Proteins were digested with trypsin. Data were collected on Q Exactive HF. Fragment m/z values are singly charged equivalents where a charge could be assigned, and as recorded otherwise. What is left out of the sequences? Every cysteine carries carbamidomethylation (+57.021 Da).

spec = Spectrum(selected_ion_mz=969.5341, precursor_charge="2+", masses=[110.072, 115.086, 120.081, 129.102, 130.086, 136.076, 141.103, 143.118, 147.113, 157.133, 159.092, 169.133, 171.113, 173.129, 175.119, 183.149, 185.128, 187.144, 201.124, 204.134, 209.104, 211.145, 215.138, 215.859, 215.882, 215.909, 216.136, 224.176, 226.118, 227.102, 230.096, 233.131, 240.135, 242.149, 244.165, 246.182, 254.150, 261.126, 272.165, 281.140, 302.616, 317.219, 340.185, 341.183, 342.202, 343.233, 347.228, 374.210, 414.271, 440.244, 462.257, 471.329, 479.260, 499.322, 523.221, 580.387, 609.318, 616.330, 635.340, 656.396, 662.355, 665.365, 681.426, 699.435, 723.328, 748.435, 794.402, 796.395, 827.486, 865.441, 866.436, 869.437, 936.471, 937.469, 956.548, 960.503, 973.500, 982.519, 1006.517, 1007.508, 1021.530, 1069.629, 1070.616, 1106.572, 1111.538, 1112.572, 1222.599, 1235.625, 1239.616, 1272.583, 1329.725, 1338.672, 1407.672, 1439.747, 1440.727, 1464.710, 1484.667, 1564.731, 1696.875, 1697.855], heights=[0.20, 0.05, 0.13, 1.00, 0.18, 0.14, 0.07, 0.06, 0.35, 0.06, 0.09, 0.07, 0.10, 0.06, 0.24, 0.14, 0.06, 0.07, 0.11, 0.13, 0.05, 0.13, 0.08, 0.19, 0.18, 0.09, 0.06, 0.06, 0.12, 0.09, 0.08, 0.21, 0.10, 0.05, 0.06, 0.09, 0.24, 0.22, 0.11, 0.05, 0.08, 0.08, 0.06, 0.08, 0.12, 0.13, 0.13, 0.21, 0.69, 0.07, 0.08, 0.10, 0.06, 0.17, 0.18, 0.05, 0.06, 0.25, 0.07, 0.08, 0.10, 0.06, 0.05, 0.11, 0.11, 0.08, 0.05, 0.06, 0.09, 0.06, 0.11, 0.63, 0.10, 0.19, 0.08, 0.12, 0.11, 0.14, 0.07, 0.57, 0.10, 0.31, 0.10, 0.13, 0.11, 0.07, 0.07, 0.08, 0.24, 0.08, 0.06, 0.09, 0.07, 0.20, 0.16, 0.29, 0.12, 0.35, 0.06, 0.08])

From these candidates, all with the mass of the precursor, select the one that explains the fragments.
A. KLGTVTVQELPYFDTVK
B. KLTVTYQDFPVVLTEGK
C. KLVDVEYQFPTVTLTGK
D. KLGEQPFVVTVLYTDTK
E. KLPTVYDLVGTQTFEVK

A (KLGTVTVQELPYFDTVK).

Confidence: 0.99
Identified fragments: y1 at 147.11; y2 at 246.18; y3 at 347.23; y4 at 462.26; y5 at 609.32; y7 at 869.44; y8 at 982.52; y10 at 1239.62; y11 at 1338.67; y12 at 1439.75; y15 at 1696.88; b5 at 499.32; b7 at 699.44; b8 at 827.49; b9 at 956.55; b10 at 1069.63; b12 at 1329.73; b12^2 at 665.37; y1-H2O at 129.10; y1-NH3 at 130.09; y10-NH3 at 1222.60; b2-H2O at 224.18; b7-H2O at 681.43; a5 at 471.33; internal ELP at 340.19; internal PYFDTV at 723.33; immonium F at 120.08; immonium Y at 136.08